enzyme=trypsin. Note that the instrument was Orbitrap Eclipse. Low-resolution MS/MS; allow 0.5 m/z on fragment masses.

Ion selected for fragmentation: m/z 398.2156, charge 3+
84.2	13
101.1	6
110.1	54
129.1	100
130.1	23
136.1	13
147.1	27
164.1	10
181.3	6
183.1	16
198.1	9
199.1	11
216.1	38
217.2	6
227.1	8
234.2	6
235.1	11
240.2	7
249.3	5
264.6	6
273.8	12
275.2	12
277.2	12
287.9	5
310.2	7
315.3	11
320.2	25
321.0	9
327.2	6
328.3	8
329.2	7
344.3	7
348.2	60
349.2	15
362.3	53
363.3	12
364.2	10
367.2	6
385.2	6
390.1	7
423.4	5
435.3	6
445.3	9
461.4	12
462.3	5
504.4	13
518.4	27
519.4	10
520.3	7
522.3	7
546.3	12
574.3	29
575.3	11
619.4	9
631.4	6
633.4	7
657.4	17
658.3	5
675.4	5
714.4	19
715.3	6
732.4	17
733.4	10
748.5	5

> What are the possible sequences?
(-17.03)-QVHPETGVSKK
Certainty: 99%

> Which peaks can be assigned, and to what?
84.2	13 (a1)
101.1	6 (none)
110.1	54 (H immonium)
129.1	100 (y1-H2O)
130.1	23 (none)
136.1	13 (none)
147.1	27 (y1)
164.1	10 (none)
181.3	6 (none)
183.1	16 (a2)
198.1	9 (none)
199.1	11 (none)
216.1	38 (none)
217.2	6 (none)
227.1	8 (none)
234.2	6 (none)
235.1	11 (none)
240.2	7 (none)
249.3	5 (none)
264.6	6 (none)
273.8	12 (none)
275.2	12 (y2)
277.2	12 (none)
287.9	5 (none)
310.2	7 (y6++)
315.3	11 (none)
320.2	25 (a3)
321.0	9 (none)
327.2	6 (none)
328.3	8 (none)
329.2	7 (none)
344.3	7 (y3-H2O)
348.2	60 (b3)
349.2	15 (none)
362.3	53 (y3)
363.3	12 (y3 iso1)
364.2	10 (none)
367.2	6 (none)
385.2	6 (none)
390.1	7 (none)
423.4	5 (y8++)
435.3	6 (none)
445.3	9 (b4)
461.4	12 (y4)
462.3	5 (y4 iso1)
504.4	13 (none)
518.4	27 (y5)
519.4	10 (y5 iso1)
520.3	7 (none)
522.3	7 (none)
546.3	12 (none)
574.3	29 (b5)
575.3	11 (b5 iso1)
619.4	9 (y6)
631.4	6 (none)
633.4	7 (none)
657.4	17 (none)
658.3	5 (none)
675.4	5 (b6)
714.4	19 (b7-H2O)
715.3	6 (none)
732.4	17 (b7)
733.4	10 (b7 iso1)
748.5	5 (y7)

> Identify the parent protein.
Histone H2B (TGME49_209910, A0A125YMF5), residues 44 to 54.

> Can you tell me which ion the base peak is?
Peak m/z 129.1 -> y1-H2O: the last residue (K), charge 1+ after loss of water.

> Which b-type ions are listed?
b3, b4, b5, b6 and b7.

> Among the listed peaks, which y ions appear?
y1, y2, y3, y4, y5, y6, y7 and y8.